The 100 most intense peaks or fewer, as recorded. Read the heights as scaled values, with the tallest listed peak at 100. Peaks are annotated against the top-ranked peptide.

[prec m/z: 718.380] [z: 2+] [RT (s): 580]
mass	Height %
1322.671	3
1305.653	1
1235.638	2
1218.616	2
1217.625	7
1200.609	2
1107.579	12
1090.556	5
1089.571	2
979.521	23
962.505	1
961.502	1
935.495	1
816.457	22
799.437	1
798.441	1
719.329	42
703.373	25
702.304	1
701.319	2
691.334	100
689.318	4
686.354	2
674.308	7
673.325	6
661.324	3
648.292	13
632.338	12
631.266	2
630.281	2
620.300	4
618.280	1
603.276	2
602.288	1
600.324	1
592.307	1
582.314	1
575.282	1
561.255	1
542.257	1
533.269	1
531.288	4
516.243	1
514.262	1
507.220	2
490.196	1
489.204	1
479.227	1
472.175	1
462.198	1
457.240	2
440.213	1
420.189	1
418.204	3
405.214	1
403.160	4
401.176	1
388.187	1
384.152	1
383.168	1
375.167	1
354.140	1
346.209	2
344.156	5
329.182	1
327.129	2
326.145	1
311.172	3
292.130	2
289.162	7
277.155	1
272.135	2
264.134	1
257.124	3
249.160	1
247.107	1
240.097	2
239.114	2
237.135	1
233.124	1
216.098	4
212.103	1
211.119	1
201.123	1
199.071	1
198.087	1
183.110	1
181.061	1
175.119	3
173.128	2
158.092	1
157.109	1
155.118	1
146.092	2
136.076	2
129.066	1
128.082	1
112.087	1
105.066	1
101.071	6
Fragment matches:
| m/z | ion |
|---|---|
| 101.071 | Q immonium |
| 112.087 | R-NH3 immonium |
| 136.076 | Y immonium |
| 157.109 | y1-H2O |
| 158.092 | y1-NH3 |
| 173.128 | a2 |
| 175.119 | y1 |
| 183.110 | b2-H2O |
| 198.087 | SQ-H2O internal |
| 201.123 | b2 |
| 216.098 | SQ internal |
| 249.160 | YL-CO internal |
| 257.124 | QQ internal |
| 264.134 | QY-CO internal |
| 272.135 | y2-NH3 |
| 277.155 | YL internal |
| 289.162 | y2 |
| 292.130 | QY internal |
| 311.172 | b3-H2O |
| 326.145 | SQQ-H2O internal |
| 329.182 | b3 |
| 344.156 | SQQ internal |
| 401.176 | y3-NH3 |
| 405.214 | QYL internal |
| 418.204 | y3 |
| 420.189 | QQY internal |
| 440.213 | b4-NH3 |
| 457.240 | b4 |
| 507.220 | SQQY internal |
| 514.262 | y4-NH3 |
| 531.288 | y4 |
| 533.269 | QQYL internal |
| 592.307 | a5 |
| 602.288 | b5-H2O |
| 603.276 | b5-NH3 |
| 620.300 | b5 |
| 632.338 | y5 |
| 703.373 | y6 |
| 798.441 | y7-H2O |
| 799.437 | y7-NH3 |
| 816.457 | y7 |
| 961.502 | y8-H2O |
| 979.521 | y8 |
| 1089.571 | y9-H2O |
| 1090.556 | y9-NH3 |
| 1107.579 | y9 |
| 1217.625 | y10-H2O |
| 1235.638 | y10 |
| 1305.653 | y11-NH3 |
| 1322.671 | y11 |
Peptide candidates: {"ISQQYLATLENR": "99%"}
PTMs: none | Elemental formula: C62H102N18O21 | Cleavages seen: 11 of 11 | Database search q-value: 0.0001 | Observed mass: 1434.745 Da

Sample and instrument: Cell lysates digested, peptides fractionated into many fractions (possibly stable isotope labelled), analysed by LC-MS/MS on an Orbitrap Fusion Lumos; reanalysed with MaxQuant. Experimental condition: material: cells. Protein digestion was performed with trypsin. Tandem mass spectra were obtained on Orbitrap Fusion Lumos.